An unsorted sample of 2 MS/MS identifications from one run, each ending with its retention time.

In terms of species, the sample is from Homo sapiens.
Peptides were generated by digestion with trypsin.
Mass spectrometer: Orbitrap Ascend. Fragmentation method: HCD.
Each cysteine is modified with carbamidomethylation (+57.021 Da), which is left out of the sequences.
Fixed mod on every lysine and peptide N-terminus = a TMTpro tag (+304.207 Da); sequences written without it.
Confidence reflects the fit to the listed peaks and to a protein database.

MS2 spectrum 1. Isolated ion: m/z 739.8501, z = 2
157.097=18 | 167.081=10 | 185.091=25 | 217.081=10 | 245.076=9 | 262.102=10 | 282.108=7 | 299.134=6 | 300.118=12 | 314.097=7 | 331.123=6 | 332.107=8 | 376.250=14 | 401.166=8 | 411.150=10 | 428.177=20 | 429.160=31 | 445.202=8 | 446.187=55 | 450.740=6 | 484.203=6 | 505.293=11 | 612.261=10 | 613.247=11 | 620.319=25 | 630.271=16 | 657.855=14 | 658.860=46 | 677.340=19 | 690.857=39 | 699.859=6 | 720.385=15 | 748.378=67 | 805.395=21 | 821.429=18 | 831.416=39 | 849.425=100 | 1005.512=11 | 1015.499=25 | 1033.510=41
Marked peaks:
262.102 → y2 +NE
446.187 → y4 +PS
630.271 → y6 +PS
376.250 → b1 +A
505.293 → b2 +E
620.319 → b3 +D
677.340 → b4 +G
748.378 → b5 +A
849.425 → b6 +T
1033.510 → b8 +PS
245.076 → y2-NH3
331.123 → y3-H2O
332.107 → y3-NH3
428.177 → y4-H2O
429.160 → y4-NH3
612.261 → y6-H2O
613.247 → y6-NH3
831.416 → b6-H2O
1015.499 → b8-H2O
720.385 → a5
821.429 → a6
1005.512 → a8
157.097 → internal-PS-CO
167.081 → internal-PS-H2O
185.091 → internal-PS
299.134 → internal-PSN
Proposed peptide: AEDGATPSPSNE, 99%
Eluted at 28.3 min

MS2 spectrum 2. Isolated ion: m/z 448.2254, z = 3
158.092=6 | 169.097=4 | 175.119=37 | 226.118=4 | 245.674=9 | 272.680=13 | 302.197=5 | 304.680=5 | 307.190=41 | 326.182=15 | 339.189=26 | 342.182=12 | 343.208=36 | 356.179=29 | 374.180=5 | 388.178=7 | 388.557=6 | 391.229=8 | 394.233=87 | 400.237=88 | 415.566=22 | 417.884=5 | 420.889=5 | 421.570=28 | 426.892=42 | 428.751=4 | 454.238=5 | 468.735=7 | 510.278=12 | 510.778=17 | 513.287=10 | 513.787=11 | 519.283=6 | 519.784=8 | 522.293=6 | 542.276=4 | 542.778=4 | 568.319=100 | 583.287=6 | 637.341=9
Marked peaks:
175.119 → y1 +R
343.208 → y3 +PA
568.319 → y5 +PQ
304.680 → b2^2 +M(ox)R
388.178 → b3^2 +S(ph)
158.092 → y1-NH3
326.182 → y3-NH3
454.238 → y4-NH3
637.341 → y6-H3PO4
339.189 → b3-H3PO4^2
415.566 → prec-H3PO4^3
426.892 → prec-CH4SO^3
Proposed peptide: M(ox)RS(ph)PQPAR, 98%
Eluted at 20.9 min